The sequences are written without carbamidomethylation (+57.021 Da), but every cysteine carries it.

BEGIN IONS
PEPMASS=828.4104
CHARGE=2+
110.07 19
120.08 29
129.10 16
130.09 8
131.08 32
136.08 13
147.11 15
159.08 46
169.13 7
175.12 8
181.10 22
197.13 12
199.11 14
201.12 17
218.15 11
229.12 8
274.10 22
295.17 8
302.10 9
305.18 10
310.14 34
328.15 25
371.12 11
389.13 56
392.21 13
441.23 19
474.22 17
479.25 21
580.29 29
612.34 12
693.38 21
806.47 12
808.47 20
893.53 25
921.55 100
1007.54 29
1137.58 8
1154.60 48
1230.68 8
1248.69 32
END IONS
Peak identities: [(147.11, "y1 +K"), (218.15, "y2 +A"), (305.18, "y3 +S"), (392.21, "y4 +S"), (479.25, "y5 +S"), (580.29, "y6 +T"), (693.38, "y7 +L"), (806.47, "y8 +L"), (1007.54, "y10 +NS"), (1154.60, "y11 +F"), (159.08, "b2 +SA"), (274.10, "b3 +D"), (389.13, "b4 +D"), (129.10, "y1-H2O"), (130.09, "y1-NH3"), (201.12, "y2-NH3"), (1137.58, "y11-NH3"), (371.12, "b4-H2O"), (131.08, "a2"), (229.12, "int DI"), (302.10, "int ADD"), (120.08, "Imm-F")]
Candidate: SADDIFNSLLTSSSAK, 0.99
Modifications: none; Elemental formula: C70H114N18O28; Theoretical neutral mass: 1654.8050 Da; Precursor mass error: +0.8 ppm; Intensity explained: 54%; Bond coverage: 13 of 15; Precursor neutral mass: 1654.806 Da

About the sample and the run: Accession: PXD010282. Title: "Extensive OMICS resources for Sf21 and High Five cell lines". Species listed for the study: Spodoptera frugiperda and Trichoplusia ni. Protease: trypsin. Peaks come from MaxQuant's processed lists, in which most multiply charged fragments are given as 1+.